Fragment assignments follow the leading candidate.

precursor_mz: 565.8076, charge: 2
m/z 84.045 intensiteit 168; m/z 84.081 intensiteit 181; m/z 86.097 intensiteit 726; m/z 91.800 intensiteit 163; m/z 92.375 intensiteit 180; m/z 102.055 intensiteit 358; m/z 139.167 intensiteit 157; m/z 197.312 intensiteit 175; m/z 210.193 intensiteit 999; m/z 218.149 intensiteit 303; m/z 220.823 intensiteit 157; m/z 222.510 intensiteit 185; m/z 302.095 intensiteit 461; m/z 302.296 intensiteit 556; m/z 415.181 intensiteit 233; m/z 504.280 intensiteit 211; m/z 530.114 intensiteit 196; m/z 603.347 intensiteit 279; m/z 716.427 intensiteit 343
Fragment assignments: 218.15 is y2 | 504.28 is y5 | 603.35 is y6 | 716.43 is y7 | 302.10 is b3 | 415.18 is b4 | 84.05 is imm. E-H2O | 84.08 is imm. K-NH3 | 86.10 is imm. L/I | 102.06 is imm. E
Top candidate: DGELLVGQTAK - near certain, 99%
Mods: none | Formula: C48H83N13O18 | Theoretical neutral mass: 1129.5979 Da | Intensity explained: 54% | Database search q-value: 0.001 | Neutral mass: 1129.601 Da

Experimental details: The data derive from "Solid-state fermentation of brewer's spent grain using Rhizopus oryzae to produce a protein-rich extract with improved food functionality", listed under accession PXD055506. Species in the dataset: Hordeum vulgare and Rhizopus arrhizus. Brewer's spent grain, a brewing side stream, was fermented in solid state with the edible fungus Rhizopus oryzae to make a protein-rich extract for food use. Proteomics characterised the protein composition of raw and fermented spent grain and of protein extracts made from fermented and non-fermented grain, including different fermentation times. Sample conditions: treatment: solid-state fermentation with Rhizopus oryzae; material: brewer's spent grain. The protease here was trypsin. The instrument was Q Exactive HF, and the fragmentation method was HCD.